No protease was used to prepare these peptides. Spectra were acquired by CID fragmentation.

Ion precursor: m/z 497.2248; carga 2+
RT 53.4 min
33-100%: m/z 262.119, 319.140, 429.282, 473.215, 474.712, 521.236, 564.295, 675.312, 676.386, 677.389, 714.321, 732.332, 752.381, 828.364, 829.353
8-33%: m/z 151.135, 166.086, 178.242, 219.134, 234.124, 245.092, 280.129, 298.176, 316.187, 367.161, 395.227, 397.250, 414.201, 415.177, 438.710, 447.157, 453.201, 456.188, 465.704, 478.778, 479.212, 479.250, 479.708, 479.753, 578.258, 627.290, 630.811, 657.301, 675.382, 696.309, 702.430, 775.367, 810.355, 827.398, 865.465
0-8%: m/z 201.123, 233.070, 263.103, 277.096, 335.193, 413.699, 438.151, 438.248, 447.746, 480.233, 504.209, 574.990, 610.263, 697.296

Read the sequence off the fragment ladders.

At charge 2+, a precursor m/z of 497.2248 gives a neutral mass of 992.435 Da.

y series from the C-terminal end, starting value H2O + H+ (19.018):
y1 166.086: +147.068 = F
y2 280.129: +114.043 = N
y3 367.161: +87.032 = S
y5 521.236: +154.075 = perhaps G + P (order unknown)
y6 578.258: +57.022 = G
y7 675.312: +97.054 = P
y8 732.332: +57.020 = G
Interval from the last y ion to the full peptide (MH+): 261.11 = perhaps F + N (order unknown)

Reading from the N-terminal end, the b series starts at a proton (1.007):
b2 262.119: +261.112 = perhaps F + N (order unknown)
b3 319.140: +57.021 = G
b5 473.215: +154.075 = perhaps G + P (order unknown)
b7 627.290: +154.075 = perhaps G + P (order unknown)
b8 714.321: +87.031 = S
b9 828.364: +114.043 = N
Beyond the last b ion, up to the whole peptide (MH+, less water): 147.07 = F

Together the steps give [261.112]GPG[154.075]SNF, with each open stretch written as its mass.

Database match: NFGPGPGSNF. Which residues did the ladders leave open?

NF accounts for the 261.112 gap (calc. 261.111).
PG accounts for the 154.075 gap (calc. 154.074).
Its calculated mass is 992.435 Da, and the precursor gives 992.435.

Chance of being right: 99%
Fragment assignments: 675.31 [y7], 828.36 [b9], 732.33 [y8], 319.14 [b3], 714.32 [b8], 521.24 [y5], 262.12 [b2], 473.22 [b5], 234.12 [a2], 166.09 [y1], 280.13 [y2], 627.29 [b7], 456.19 [b5-NH3], 578.26 [y6], 367.16 [y3], 810.36 [b9-H2O], 657.30 [y7-H2O], 696.31 [b8-H2O], 245.09 [b2-NH3], 697.30 [b8-NH3], 263.10 [y2-NH3], 610.26 [b7-NH3], 504.21 [y5-NH3]